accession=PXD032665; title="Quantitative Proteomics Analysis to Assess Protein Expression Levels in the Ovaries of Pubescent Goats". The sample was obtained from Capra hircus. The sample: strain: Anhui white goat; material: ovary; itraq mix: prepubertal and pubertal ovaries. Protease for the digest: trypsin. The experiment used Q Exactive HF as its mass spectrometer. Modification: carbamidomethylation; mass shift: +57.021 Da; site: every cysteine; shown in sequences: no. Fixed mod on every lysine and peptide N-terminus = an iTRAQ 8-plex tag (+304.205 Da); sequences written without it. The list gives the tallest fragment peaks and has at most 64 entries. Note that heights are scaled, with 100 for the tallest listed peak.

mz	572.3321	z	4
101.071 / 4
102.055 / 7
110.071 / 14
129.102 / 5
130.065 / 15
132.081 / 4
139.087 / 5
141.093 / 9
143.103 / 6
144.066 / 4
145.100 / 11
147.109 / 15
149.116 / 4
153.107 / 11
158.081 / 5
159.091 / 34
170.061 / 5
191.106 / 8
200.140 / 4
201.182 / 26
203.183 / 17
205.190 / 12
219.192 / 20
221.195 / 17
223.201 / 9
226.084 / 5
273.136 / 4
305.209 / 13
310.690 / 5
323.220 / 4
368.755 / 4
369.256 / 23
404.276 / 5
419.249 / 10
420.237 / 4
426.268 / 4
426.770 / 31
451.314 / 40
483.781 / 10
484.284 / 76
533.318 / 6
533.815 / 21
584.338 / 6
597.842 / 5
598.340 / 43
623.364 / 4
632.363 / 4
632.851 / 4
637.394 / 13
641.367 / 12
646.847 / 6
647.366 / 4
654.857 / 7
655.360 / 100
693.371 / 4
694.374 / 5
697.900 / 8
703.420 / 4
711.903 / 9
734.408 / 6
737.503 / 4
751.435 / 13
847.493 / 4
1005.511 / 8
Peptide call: KN[Deamidated]DVENILNWK
Reliability: almost certain, 99%
Modifications: deamidation on N2
Formula: C82[13C]21H168N25[15N]3O29
Precursor error: -6.8 ppm
Backbone bonds with an ion: 10 of 10
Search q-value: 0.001
Order not shown by the fragments: none
Fragment matches: imm. E at 102.055; imm. W at 159.091; intact tag at 305.209; y2-17^2 at 310.690; b1^2 at 369.256; b2^2 at 426.770; y1 at 451.314; b3^2 at 484.284; b4^2 at 533.815; b5^2 at 598.340; y2 at 637.394; b6-17^2 at 646.847; b6^2 at 655.360; b7^2 at 711.903; y3-17 at 734.408; b1 at 737.503; y3 at 751.435; y4-17 at 847.493